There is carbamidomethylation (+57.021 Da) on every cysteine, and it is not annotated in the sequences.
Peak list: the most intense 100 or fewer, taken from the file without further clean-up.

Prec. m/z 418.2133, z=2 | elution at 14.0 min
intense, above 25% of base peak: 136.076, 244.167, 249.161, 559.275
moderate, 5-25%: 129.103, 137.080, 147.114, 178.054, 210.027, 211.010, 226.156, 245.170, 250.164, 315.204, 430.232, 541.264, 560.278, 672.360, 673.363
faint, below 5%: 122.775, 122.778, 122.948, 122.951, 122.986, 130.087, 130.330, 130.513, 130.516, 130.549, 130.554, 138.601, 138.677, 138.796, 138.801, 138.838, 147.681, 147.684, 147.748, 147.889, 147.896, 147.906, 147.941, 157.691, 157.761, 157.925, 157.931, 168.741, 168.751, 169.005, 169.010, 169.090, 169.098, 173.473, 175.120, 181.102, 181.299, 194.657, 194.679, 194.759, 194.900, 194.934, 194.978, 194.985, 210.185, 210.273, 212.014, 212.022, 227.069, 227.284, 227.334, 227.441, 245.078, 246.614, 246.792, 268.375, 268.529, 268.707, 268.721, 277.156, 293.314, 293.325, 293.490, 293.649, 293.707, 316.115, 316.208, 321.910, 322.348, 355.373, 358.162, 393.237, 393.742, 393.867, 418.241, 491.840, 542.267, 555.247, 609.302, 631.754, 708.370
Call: YIEDAPK
P(correct): 0.99
Elemental formula: C38H58N8O13 | Calculated monoisotopic mass: 834.4123 Da | Error: -0.3 ppm | Backbone bonds with an ion: 6 of 6 | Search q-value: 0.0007 | Precursor neutral mass: 834.412 Da
Marked peaks: 147.11: y1, 244.17: y2, 315.20: y3, 430.23: y4, 559.28: y5, 672.36: y6, 277.16: b2, 129.10: y1-H2O, 130.09: y1-NH3, 226.16: y2-H2O, 541.26: y5-H2O, 249.16: a2, 169.10: int AP, 227.07: int ED-H2O, 245.08: int ED, 316.12: int EDA, 358.16: int IED, 136.08: imm(Y), 137.08: imm(Y) M+1, 245.17: y2 M+1, 250.16: a2 M+1, 316.21: y3 M+1, 542.27: y5-H2O M+1, 560.28: y5 M+1, 673.36: y6 M+1

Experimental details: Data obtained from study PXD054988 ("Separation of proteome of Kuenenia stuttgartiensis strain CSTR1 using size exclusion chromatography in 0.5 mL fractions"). Sample origin: Candidatus Kuenenia stuttgartensis. Experimental condition: run type: fraction series; strain: CSTR1; material: cell extract; extract: size exclusion fraction F4 (0.5 mL); fraction: F4. The protease used was trypsin. MS instrument: Orbitrap Fusion | fragmentation: HCD.